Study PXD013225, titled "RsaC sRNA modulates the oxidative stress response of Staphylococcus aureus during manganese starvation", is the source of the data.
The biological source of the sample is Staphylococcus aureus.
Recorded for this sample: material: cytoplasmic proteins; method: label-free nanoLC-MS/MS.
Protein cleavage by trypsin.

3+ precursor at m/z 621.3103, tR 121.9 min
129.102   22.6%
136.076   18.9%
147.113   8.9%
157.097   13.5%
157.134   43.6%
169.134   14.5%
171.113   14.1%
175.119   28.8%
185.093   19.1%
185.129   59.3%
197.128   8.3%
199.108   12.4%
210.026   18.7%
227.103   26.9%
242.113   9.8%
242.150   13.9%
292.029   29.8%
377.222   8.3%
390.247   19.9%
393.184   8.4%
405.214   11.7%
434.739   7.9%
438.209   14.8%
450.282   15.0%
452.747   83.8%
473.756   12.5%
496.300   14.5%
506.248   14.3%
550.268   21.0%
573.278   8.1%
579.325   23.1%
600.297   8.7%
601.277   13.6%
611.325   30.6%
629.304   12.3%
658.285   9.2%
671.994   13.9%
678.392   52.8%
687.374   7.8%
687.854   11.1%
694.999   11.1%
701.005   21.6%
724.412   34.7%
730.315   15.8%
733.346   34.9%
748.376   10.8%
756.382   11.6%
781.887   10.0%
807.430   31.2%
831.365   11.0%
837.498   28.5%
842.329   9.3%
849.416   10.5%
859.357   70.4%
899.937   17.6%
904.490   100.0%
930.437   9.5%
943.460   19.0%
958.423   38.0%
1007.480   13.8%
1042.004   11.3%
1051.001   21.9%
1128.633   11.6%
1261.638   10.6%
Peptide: NSVHYEEVPEVEFKR
Certainty: 99%
Elemental formula: C83H124N22O27 | Calculated mass: 1860.9006 Da | Precursor mass error: +4.5 ppm | Bond coverage: 10 of 14 | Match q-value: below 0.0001
Ion assignments:
136.076	imm Y
175.119	y1
405.214	internal EFK
438.209	b4
450.282	y3
452.747	y7++
573.278	a5
579.325	y4
601.277	b5
678.392	y5
730.315	b6
807.430	y6
831.365	a7
842.329	b7-NH3
859.357	b7
904.490	y7
930.437	a8
958.423	b8
1261.638	y10